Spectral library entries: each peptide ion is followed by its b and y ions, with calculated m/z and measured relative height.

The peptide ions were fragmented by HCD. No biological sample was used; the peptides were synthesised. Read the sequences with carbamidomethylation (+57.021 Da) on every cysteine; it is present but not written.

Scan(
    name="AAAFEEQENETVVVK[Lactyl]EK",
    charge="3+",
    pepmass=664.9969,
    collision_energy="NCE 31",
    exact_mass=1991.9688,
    peakList=[
    (147.113, 100, "y1"),
    (476.271, 57, "y3"),
    (143.081, 50, "b2"),
    (674.408, 40, "y5"),
    (214.119, 39, "b3"),
    (575.340, 36, "y4"),
    (276.155, 35, "y2"),
    (773.477, 25, "y6"),
    (1003.567, 25, "y8"),
    (747.331, 22, "b7"),
    (874.524, 18, "y7"),
    (559.309, 10, "y9 2+"),
    (361.187, 9, "b4"),
    (337.708, 8, "y5 2+"),
    (876.373, 6, "b8"),
    (961.473, 6, "y16 2+"),
    (1220.507, 6, "b11"),
    (490.230, 5, "b5"),
    (387.242, 3, "y6 2+"),
    (990.416, 2, "b9"),
    (1119.459, 1, "b10")
]
)

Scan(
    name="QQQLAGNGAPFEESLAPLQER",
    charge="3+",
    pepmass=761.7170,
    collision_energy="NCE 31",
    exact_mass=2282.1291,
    peakList=[
    (642.357, 100, "y5"),
    (713.394, 68, "y6"),
    (175.119, 30, "y1"),
    (913.510, 28, "y8"),
    (1042.553, 20, "y9"),
    (826.478, 19, "y7"),
    (868.427, 18, "b9"),
    (708.362, 16, "y12 2+"),
    (1171.595, 15, "y10"),
    (321.682, 12, "y5 2+"),
    (1415.717, 10, "y12"),
    (626.326, 9, "b6"),
    (385.183, 9, "b3"),
    (545.304, 8, "y4"),
    (257.124, 7, "b2"),
    (569.304, 7, "b5"),
    (432.220, 6, "y3"),
    (304.162, 5, "y2"),
    (1318.664, 5, "y11"),
    (357.201, 4, "y6 2+"),
    (498.267, 4, "b4"),
    (797.390, 4, "b8"),
    (1112.548, 2, "b11"),
    (1241.591, 1, "b12"),
    (1370.634, 1, "b13")
]
)

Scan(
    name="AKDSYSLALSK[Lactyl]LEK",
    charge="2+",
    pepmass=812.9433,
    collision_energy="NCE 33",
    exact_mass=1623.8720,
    peakList=[
    (589.356, 100, "y4"),
    (147.113, 87, "y1"),
    (276.155, 37, "y2"),
    (389.239, 33, "y3"),
    (676.388, 27, "y5"),
    (315.166, 27, "b3"),
    (200.139, 27, "b2"),
    (789.472, 23, "y6")
]
)

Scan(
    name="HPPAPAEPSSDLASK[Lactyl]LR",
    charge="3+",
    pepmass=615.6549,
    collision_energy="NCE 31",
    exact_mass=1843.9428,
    peakList=[
    (175.119, 100, "y1"),
    (646.388, 50, "y5"),
    (700.341, 44, "b7"),
    (575.351, 43, "y4"),
    (1086.485, 29, "b11"),
    (571.299, 26, "b6"),
    (573.312, 24, "y10 2+"),
    (759.472, 22, "y6"),
    (235.119, 19, "b2"),
    (288.203, 17, "y2"),
    (403.209, 15, "b4"),
    (874.499, 13, "y7"),
    (779.381, 12, "b15 2+"),
    (1048.563, 10, "y9"),
    (1145.616, 8, "y10"),
    (854.449, 8, "y16 2+"),
    (961.531, 7, "y8"),
    (332.172, 6, "b3"),
    (288.179, 6, "y4 2+"),
    (323.698, 5, "y5 2+"),
    (488.319, 5, "y3"),
    (380.240, 4, "y6 2+"),
    (250.634, 3, "b5 2+"),
    (797.394, 3, "b8"),
    (350.674, 3, "b7 2+"),
    (543.746, 2, "b11 2+"),
    (679.323, 2, "b14 2+"),
    (481.269, 2, "y8 2+"),
    (635.807, 1, "b13 2+"),
    (757.396, 1, "y14 2+"),
    (673.352, 1, "y12 2+")
]
)

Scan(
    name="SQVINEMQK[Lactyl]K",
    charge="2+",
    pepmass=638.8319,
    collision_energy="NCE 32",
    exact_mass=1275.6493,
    peakList=[
    (216.098, 100, "b2"),
    (315.166, 44, "b3"),
    (962.498, 30, "y7"),
    (849.413, 27, "y6"),
    (1061.566, 20, "y8"),
    (347.229, 18, "y2"),
    (147.113, 13, "y1"),
    (606.328, 13, "y4"),
    (735.371, 6, "y5"),
    (475.287, 6, "y3"),
    (671.336, 2, "b6"),
    (425.210, 2, "y6 2+"),
    (542.293, 1, "b5"),
    (368.189, 1, "y5 2+"),
    (565.779, 1, "b9 2+"),
    (481.752, 1, "y7 2+"),
    (1130.551, 1, "b9")
]
)

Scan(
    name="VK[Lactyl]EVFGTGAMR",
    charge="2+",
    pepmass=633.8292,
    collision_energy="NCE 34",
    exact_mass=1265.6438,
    peakList=[
    (967.467, 100, "y9"),
    (739.356, 60, "y7"),
    (838.424, 47, "y8"),
    (300.192, 42, "b2"),
    (429.234, 38, "b3"),
    (175.119, 32, "y1"),
    (592.287, 31, "y6"),
    (1167.583, 8, "y10"),
    (535.266, 4, "y5"),
    (528.303, 4, "b4"),
    (434.218, 4, "y4"),
    (584.295, 2, "y10 2+"),
    (377.197, 2, "y3")
]
)

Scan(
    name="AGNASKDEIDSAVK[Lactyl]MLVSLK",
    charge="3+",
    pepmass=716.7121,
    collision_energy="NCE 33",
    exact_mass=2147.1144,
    peakList=[
    (890.538, 100, "y7"),
    (690.422, 76, "y6"),
    (347.229, 72, "y3"),
    (147.113, 47, "y1"),
    (989.606, 40, "y8"),
    (773.342, 36, "b8"),
    (446.297, 33, "y4"),
    (559.381, 30, "y5"),
    (260.197, 27, "y2"),
    (1258.591, 23, "b13"),
    (1159.523, 22, "b12"),
    (243.109, 20, "b3"),
    (1001.453, 19, "b10"),
    (445.773, 14, "y7 2+"),
    (886.427, 14, "b9"),
    (1088.485, 14, "b11"),
    (314.146, 12, "b4"),
    (544.746, 12, "b11 2+"),
    (495.307, 11, "y8 2+"),
    (1262.702, 10, "y11"),
    (501.230, 9, "b10 2+"),
    (129.066, 8, "b2"),
    (401.178, 7, "b5"),
    (529.273, 7, "b6"),
    (1060.643, 7, "y9"),
    (1147.676, 5, "y10"),
    (729.857, 5, "b14 2+"),
    (1619.856, 4, "y14")
]
)

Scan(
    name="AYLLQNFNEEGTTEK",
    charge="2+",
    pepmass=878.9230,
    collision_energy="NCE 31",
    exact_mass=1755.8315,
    peakList=[
    (235.108, 100, "b2"),
    (348.192, 69, "b3"),
    (1168.512, 36, "y10"),
    (535.272, 23, "y5"),
    (907.400, 21, "y8"),
    (1296.570, 18, "y11"),
    (1054.469, 18, "y9"),
    (664.315, 14, "y6"),
    (147.113, 13, "y1"),
    (1409.654, 13, "y12"),
    (377.203, 11, "y3"),
    (793.357, 11, "y7"),
    (461.276, 9, "b4"),
    (276.155, 6, "y2"),
    (478.251, 5, "y4"),
    (648.789, 2, "y11 2+"),
    (761.873, 2, "y13 2+"),
    (1522.738, 2, "y13"),
    (589.334, 2, "b5"),
    (703.377, 1, "b6"),
    (454.204, 1, "y8 2+"),
    (584.759, 1, "y10 2+"),
    (850.446, 1, "b7"),
    (527.738, 1, "y9 2+"),
    (1093.531, 1, "b9")
]
)